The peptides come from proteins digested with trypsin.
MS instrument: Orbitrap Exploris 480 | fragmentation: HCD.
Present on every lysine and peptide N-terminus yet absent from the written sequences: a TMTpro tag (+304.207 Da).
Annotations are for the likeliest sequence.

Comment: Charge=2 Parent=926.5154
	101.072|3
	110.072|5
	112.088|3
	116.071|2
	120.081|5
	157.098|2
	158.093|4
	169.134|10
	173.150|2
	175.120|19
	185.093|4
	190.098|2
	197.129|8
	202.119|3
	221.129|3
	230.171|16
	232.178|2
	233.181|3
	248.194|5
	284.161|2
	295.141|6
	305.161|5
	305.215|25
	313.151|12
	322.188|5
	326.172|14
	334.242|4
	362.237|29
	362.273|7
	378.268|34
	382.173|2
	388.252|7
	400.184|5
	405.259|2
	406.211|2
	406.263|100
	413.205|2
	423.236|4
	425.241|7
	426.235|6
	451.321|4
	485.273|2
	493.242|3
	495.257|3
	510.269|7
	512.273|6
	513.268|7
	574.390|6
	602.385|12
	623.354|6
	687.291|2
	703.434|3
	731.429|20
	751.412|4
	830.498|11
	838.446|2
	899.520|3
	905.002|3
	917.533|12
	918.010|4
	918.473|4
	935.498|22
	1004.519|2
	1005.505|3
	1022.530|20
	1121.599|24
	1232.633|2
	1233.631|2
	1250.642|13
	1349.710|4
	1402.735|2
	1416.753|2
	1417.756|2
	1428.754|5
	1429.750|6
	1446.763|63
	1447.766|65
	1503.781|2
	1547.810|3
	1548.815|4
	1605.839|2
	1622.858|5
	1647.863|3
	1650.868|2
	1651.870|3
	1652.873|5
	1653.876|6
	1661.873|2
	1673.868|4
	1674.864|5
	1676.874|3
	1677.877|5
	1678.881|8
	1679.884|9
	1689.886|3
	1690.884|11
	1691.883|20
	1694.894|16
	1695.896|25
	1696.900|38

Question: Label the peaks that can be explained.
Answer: y1 +R at 175.12; y2 +F at 322.19; y3 +T at 423.24; y4 +S at 510.27; y5 +L at 623.35; y6 +Q at 751.41; y7 +S at 838.45; y8 +P at 935.50; y9 +S at 1022.53; y10 +V at 1121.60; y11 +E at 1250.64; y12 +V at 1349.71; y13 +P at 1446.76; b1 +T at 406.26; b3 +PV at 602.39; b4 +E at 731.43; b5 +V at 830.50; b6 +S at 917.53; y1-NH3 at 158.09; y2-NH3 at 305.16; y3-NH3 at 406.21; y4-NH3 at 493.24; y8-NH3 at 918.47; y9-H2O at 1004.52; y9-NH3 at 1005.51; y11-H2O at 1232.63; y13-H2O at 1428.75; y13-NH3 at 1429.75; b6-H2O at 899.52; a1 at 378.27; a3 at 574.39; a4 at 703.43; int(SP-CO) at 157.10; int(PV-CO) at 169.13; int(SP) at 185.09; int(PV) at 197.13; int(VSP) at 284.16; int(PSQ-H2O) at 295.14; int(PSQ) at 313.15; int(PVE) at 326.17; int(SPSQ) at 400.18; int(EVSP) at 413.21; int(PVEV) at 425.24; int(PSQL) at 426.24; int(PVEVS) at 512.27; int(PSQLS) at 513.27; imm. Q at 101.07; imm. R-NH3 at 112.09; imm. F at 120.08; tag ion at 305.22; y11-H2O iso1 at 1233.63; y13 iso1 at 1447.77

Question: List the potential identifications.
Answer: TPVEVSPSQLSTFR [confident]

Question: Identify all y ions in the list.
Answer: y1, y2, y3, y4, y5, y6, y7, y8, y9, y10, y11, y12 and y13.

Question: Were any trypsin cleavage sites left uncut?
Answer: No.